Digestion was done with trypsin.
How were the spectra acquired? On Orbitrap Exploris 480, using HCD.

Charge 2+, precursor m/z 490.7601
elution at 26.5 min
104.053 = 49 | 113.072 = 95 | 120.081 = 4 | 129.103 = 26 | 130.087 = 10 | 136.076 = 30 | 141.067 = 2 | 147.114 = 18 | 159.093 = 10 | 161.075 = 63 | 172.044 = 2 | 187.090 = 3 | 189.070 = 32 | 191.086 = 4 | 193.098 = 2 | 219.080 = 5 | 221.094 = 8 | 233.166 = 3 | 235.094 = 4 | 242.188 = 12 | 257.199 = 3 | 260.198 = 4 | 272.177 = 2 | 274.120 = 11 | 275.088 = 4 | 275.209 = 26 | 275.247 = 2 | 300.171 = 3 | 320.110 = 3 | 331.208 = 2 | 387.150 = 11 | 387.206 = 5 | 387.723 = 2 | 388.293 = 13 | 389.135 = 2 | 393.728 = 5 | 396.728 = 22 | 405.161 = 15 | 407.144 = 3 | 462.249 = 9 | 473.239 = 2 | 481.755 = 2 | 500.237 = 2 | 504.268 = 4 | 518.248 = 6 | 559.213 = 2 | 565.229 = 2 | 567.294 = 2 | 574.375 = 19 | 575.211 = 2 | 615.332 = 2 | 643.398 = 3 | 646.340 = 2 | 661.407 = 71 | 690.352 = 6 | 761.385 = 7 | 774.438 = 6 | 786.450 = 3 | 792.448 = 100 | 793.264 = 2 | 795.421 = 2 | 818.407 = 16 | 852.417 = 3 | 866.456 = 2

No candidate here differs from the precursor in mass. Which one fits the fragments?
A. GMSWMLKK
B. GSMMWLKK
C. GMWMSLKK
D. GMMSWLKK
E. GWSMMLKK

Answer: D, GMMSWLKK. Ion types: b and y; matched: 7 for A, 6 for B, 7 for C, 12 for D and 4 for E.

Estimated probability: 99%
Marked peaks:
m/z 104.053: immonium M
m/z 129.103: y1-H2O+
m/z 130.087: y1-NH3+
m/z 147.114: y1+
m/z 159.093: immonium W
m/z 161.075: a2+
m/z 189.070: b2+
m/z 191.086: int MS-CO
m/z 219.080: int MS
m/z 242.188: int LK
m/z 257.199: y2-H2O+
m/z 272.177: int WL-CO
m/z 274.120: int SW
m/z 275.209: y2+
m/z 300.171: int WL
m/z 320.110: b3+
m/z 331.208: y5++
m/z 387.150: int MSW-H2O
m/z 387.206: int SWL
m/z 387.723: y6-H2O++
m/z 388.293: y3+
m/z 389.135: b4-H2O+
m/z 396.728: y6++
m/z 405.161: int MSW
m/z 407.144: b4+
m/z 462.249: y7++
m/z 481.755: precursor-H2O++
m/z 518.248: int MSWL
m/z 574.375: y4+
m/z 575.211: b5-H2O+
m/z 643.398: y5-H2O+
m/z 661.407: y5+
m/z 774.438: y6-H2O+
m/z 792.448: y6+
Probable second peptide in the scan: YGAWEDLK/2 at m/z 491.24, with b2+ 221.094, y2+ 260.198, y4+ 504.268, y5+ 690.352, y6+ 761.385, y7+ 818.407